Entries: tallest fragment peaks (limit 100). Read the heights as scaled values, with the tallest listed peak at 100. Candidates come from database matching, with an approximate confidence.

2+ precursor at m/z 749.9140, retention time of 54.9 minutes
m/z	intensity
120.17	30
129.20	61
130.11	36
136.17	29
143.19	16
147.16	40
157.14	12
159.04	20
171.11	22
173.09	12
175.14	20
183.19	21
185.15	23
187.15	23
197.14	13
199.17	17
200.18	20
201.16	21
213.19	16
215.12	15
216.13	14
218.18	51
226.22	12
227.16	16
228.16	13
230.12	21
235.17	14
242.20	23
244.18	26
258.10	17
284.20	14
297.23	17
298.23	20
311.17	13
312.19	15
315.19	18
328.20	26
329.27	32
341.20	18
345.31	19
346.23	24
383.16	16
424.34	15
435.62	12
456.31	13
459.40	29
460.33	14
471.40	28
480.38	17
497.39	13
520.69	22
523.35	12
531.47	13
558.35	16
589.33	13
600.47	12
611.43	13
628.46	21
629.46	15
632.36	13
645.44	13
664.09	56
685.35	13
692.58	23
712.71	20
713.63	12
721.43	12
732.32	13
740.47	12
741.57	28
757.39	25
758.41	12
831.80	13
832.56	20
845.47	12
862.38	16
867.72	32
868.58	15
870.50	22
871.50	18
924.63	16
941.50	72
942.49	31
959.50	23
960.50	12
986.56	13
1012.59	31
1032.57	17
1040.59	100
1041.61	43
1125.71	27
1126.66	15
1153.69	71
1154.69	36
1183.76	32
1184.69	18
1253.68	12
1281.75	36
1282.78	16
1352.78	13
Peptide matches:
#1 [+57.0215]-DALRDEIAVLQAK 0.55
#2 D[+57.0215]ALRDEIAVLQAK 0.10
#3 DALRD[+57.0215]EIAVLQAK 0.05
Peak labels (first sequence):
  1040.59 b9
  941.50 b8
  1153.69 b10
  129.20 y1-H2O
  664.09 y12++
  218.18 y2
  1041.61 b9 M+1
  147.16 y1
  1281.75 b11
  1154.69 b10 M+1
  329.27 a3
  942.49 b8 M+1
  459.40 y4
  1125.71 y10-NH3 or a10
  244.18 b2
  328.20 y3-H2O
  757.39 b6
  346.23 y3
  870.50 b7
  201.16 y2-NH3
  628.46 b5 or y11++
  200.18 y2-H2O
  558.35 y5
  1282.78 b11 M+1
  629.46 y6
  986.56 y9
  1352.78 b12
  226.22 b2-H2O
  173.09 b1
  758.41 b6 M+1

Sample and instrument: The sample analysed here came from Exaiptasia diaphana. Conditions of this sample: material: host tissue fraction (symbionts removed). Enzyme used for proteolysis: trypsin. Note that the data were acquired on Orbitrap Fusion Lumos with HCD fragmentation. The fragment scans are low resolution (about ±0.5 m/z).